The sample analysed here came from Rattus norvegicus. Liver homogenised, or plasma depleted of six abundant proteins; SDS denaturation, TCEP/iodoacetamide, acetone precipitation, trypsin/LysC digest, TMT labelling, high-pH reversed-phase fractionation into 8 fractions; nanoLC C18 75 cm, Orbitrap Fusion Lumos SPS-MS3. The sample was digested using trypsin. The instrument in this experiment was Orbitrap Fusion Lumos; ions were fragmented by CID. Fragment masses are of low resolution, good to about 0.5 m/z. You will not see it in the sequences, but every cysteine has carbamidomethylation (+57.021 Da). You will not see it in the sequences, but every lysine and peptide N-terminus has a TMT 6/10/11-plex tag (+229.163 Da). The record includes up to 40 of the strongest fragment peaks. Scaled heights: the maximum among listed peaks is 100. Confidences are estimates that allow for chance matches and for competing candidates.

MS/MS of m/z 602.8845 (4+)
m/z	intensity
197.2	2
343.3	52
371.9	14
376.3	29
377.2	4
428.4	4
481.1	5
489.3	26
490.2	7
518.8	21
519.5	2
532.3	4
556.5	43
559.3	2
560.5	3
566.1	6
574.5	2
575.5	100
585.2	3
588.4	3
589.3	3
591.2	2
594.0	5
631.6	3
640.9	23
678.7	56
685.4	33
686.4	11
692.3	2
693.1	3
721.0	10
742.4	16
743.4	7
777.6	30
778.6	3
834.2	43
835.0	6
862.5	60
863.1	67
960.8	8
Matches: {"TIDKPAWLGLLGPVIK": "99%"}
Modifications: only the fixed ones; Elemental formula: C107[13C]12H197N22[15N]3O26; Monoisotopic mass: 2407.5175 Da; Error: -3.6 ppm; Explained intensity: 50%; Bond coverage: 8 of 15; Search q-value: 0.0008; Source protein: Ceruloplasmin (Cp, A0A8I6A708); Location: 83-98; Precursor neutral mass: 2407.509 Da
Ions assigned: 343.3 [y4^2] | 371.9 [y5^2] | 376.3 [y1] | 377.2 [y1 13C] | 428.4 [y6^2] | 489.3 [y2] | 490.2 [y2 13C] | 559.3 [b3] | 588.4 [y3] | 685.4 [y4] | 686.4 [y4 13C] | 721.0 [b9^2] | 742.4 [y5] | 743.4 [y5 13C] | 777.6 [b10^2] | 834.2 [b11^2] | 862.5 [b12^2] | 960.8 [b14^2]